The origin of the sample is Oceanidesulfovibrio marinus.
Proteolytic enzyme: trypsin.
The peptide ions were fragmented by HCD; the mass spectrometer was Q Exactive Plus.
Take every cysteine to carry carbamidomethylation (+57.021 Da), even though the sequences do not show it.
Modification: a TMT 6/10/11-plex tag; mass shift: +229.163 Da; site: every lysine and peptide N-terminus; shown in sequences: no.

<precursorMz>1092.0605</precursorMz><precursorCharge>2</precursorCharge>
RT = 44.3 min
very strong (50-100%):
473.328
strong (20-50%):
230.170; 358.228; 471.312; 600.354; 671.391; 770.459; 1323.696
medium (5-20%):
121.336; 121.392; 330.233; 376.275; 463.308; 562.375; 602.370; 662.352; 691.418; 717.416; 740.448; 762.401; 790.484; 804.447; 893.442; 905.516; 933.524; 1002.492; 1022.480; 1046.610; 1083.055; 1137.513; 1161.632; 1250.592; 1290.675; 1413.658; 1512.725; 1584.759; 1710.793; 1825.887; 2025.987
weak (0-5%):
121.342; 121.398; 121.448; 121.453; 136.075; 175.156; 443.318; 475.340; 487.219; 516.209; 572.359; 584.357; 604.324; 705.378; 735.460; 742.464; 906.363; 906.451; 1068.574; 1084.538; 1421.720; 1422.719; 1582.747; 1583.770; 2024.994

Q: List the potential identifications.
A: QIEAVYLDEMCEPK, firm

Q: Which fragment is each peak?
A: 376.275: y1, 473.328: y2, 602.370: y3, 762.401: y4, 893.442: y5, 1022.480: y6, 1137.513: y7, 1250.592: y8, 1413.658: y9, 1512.725: y10, 1583.770: y11, 1825.887: y13, 358.228: b1, 471.312: b2, 600.354: b3, 671.391: b4, 770.459: b5, 933.524: b6, 1046.610: b7, 1161.632: b8, 1290.675: b9, 1421.720: b10, 1710.793: b12, 584.357: y3-H2O, 330.233: a1, 443.318: a2, 572.359: a3, 742.464: a5, 1083.055: p-H2O²⁺, 136.075: imm. Y, 230.170: cleaved tag, 1422.719: b10 isotope

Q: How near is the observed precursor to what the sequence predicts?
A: Expected m/z 1092.0601; deviation +0.4 ppm.

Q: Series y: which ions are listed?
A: y1, y2, y3, y4, y5, y6, y7, y8, y9, y10, y11 and y13.

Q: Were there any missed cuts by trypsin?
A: Count: 0.